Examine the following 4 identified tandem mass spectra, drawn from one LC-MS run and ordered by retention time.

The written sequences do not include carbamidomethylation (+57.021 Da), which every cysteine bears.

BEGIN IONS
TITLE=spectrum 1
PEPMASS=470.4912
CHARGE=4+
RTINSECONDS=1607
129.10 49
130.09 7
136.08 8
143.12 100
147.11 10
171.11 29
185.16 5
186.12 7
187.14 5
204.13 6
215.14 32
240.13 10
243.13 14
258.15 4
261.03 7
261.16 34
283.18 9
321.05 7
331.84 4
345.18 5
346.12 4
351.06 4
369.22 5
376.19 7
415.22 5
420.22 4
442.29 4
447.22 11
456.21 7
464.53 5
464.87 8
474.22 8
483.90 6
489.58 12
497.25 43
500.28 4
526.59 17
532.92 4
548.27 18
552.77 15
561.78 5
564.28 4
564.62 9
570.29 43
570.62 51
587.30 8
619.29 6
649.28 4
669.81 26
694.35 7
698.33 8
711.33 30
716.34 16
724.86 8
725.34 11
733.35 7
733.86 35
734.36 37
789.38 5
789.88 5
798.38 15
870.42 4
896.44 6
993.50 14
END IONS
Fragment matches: 147.11 y1 +K; 204.13 y2 +G; 261.16 y3 +G; 376.19 y4 +D; 447.22 y5 +A; 548.27 y6 +T; 711.33 y7 +Y; 420.22 y8(2+) +K; 896.44 y9 +G; 993.50 y10 +P; 497.25 y10(2+); 331.84 y10(3+); 561.78 y11(2+) +E; 619.29 y12(2+) +D; 669.81 y13(2+) +T; 733.86 y14(2+) +K; 489.58 y14(3+); 798.38 y15(2+) +E; 570.29 y16(3+) +L; 171.11 b2 +AV; 129.10 y1-H2O; 130.09 y1-NH3; 186.12 y2-H2O; 552.77 y11-H2O(2+); 724.86 y14-H2O(2+); 725.34 y14-NH3(2+); 789.38 y15-H2O(2+); 143.12 a2; 215.14 internal LE-CO; 240.13 internal EK-H2O; 243.13 internal LE; 258.15 internal EK; 283.18 internal PGK; 345.18 internal KTD; 346.12 internal TDE; 474.22 internal EKTD; 136.08 immonium Y; 570.62 y16(3+) iso1; 734.36 y14(2+) iso1; 789.88 y15-H2O(2+) iso1
Sequence: AVLEKTDEPGKYTADGGK (confidence 0.99)
Modified residues: none
Bonds covered: 16 of 17
From protein: Lipocalin-1 (LCN1, P31025)
Precursor neutral mass: 1877.936 Da
Order taken from the database: A1-V2

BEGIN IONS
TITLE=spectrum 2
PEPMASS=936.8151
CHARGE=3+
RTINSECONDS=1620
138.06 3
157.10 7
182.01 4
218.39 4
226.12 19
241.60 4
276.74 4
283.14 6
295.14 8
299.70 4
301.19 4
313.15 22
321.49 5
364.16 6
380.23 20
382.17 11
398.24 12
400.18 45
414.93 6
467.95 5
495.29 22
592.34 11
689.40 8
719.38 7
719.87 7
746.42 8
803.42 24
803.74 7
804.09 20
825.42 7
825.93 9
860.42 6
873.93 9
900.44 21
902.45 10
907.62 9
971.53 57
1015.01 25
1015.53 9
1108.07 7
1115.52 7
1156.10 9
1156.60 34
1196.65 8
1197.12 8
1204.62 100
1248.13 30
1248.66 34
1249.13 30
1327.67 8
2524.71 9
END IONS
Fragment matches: 301.19 y3 +PGK; 398.24 y4 +P; 495.29 y5 +P; 592.34 y6 +P; 689.40 y7 +P; 746.42 y8 +G; 971.53 y10 +PQ; 1327.67 y14; 825.42 y17(2+) +PPQ; 873.93 y18(2+) +P; 902.45 y19(2+) +G; 1015.01 y21(2+) +PQ; 1156.10 y24(2+) +PGK; 1204.62 y25(2+) +P; 1248.13 y26(2+) +S; 313.15 b3 +SPQ; 400.18 b4 +S; 380.23 y4-H2O; 719.87 y15-NH3(2+); 295.14 b3-H2O; 382.17 b4-H2O; 157.10 a2; 226.12 internal PQ; 283.14 internal PQG; 825.93 y17(2+) iso1; 1156.60 y24(2+) iso1
Sequence: SPQSPPGKPQGPPPQGGNQPQGPPPPPGK as its M+1 isotope (confidence 0.90)
Modified residues: none
Bonds covered: 15 of 28
From protein: Basic salivary proline-rich protein 1 (PRB1, P04280)
Precursor neutral mass: 2807.423 Da (M+1 peak)
Order taken from the database: S1-Q3, P6-K8, P9-Q10, P13-Q15, G16-Q19, P20-Q21, P27-K29

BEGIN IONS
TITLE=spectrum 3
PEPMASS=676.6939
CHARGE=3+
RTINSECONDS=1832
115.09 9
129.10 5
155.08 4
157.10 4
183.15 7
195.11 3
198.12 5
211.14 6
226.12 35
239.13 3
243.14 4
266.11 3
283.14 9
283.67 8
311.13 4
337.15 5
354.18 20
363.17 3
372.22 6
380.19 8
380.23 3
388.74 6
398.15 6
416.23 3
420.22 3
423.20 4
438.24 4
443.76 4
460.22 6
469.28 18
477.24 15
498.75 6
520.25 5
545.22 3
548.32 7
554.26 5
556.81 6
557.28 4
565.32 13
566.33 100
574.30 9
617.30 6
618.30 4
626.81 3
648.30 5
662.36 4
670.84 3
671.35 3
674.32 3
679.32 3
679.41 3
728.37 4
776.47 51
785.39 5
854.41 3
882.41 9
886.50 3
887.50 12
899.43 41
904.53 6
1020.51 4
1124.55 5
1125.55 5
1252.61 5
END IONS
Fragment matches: 372.22 y4; 469.28 y5 +P; 566.33 y6 +P; 283.67 y6(2+); 679.41 y7 +L; 776.47 y8 +P; 388.74 y8(2+); 904.53 y9 +Q; 565.32 y11(2+) +PQ; 226.12 b2 +PQ; 283.14 b3 +G; 477.24 b5 +PP; 574.30 b6 +P; 671.35 b7 +P; 728.37 b8 +G; 785.39 b9 +G; 899.43 b10 +N; 1124.55 b12 +PQ; 1252.61 b13 +Q; 129.10 y1-H2O; 887.50 y9-NH3; 556.81 y11-NH3(2+); 670.84 y14-NH3(2+); 266.11 b3-NH3; 363.17 b4-NH3; 460.22 b5-NH3; 557.28 b6-NH3; 882.41 b10-NH3; 198.12 a2; 155.08 internal GP; 183.15 internal PL-CO; 195.11 internal PP; 211.14 internal PL; 354.18 internal PQQ; 420.22 internal PPPAG; 423.20 internal PPGGN; 1125.55 b12 iso1
Sequence: PQGPPPPGGNPQQPLPPPAGK (confidence 0.99)
Modified residues: none
Bonds covered: 14 of 20
From protein: Basic salivary proline-rich protein 3 (PRB3, Q04118)
Precursor neutral mass: 2027.060 Da
Order taken from the database: P1-Q2, P11-Q12, P18-K21

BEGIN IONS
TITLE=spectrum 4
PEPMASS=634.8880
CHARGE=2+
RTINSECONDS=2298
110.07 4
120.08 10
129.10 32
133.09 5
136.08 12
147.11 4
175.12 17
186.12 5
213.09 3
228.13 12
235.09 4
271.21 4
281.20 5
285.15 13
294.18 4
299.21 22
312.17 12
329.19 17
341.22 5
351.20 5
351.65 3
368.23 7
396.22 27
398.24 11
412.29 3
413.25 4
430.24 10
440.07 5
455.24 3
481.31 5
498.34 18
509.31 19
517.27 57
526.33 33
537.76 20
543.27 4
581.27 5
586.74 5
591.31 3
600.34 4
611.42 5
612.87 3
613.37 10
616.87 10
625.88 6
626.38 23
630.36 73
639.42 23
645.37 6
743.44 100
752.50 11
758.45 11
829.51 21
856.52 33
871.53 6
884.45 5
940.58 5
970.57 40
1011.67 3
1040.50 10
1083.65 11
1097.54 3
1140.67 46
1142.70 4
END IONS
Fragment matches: 175.12 y1 +R; 329.19 y3 +PG; 430.24 y4 +T; 517.27 y5 +S; 630.36 y6 +I; 743.44 y7 +L; 856.52 y8 +I; 970.57 y9 +N; 1083.65 y10 +I; 1140.67 y11 +G; 186.12 b2 +KG; 299.21 b3 +I; 413.25 b4 +N; 526.33 b5 +I; 639.42 b6 +L; 752.50 b7 +I; 940.58 b9 +ST; 312.17 y3-NH3; 281.20 b3-H2O; 396.22 b4-NH3; 509.31 b5-NH3; 271.21 a3; 498.34 a5; 611.42 a6; 625.88 precursor-H2O(2+); 626.38 precursor-NH3(2+); 228.13 internal IN; 285.15 internal GIN; 341.22 internal INI; 398.24 internal GINI
Sequence: KGINILISTPGR (confidence 0.99)
Modified residues: none
Bonds covered: 10 of 11
From protein: ATP-dependent DNA helicase DDX31 (DDX31, Q9H8H2)
Precursor neutral mass: 1267.761 Da
Order taken from the database: P10-G11

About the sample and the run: The sample derives from Homo sapiens. The enzyme used for digestion was trypsin. MS/MS fragmentation: HCD.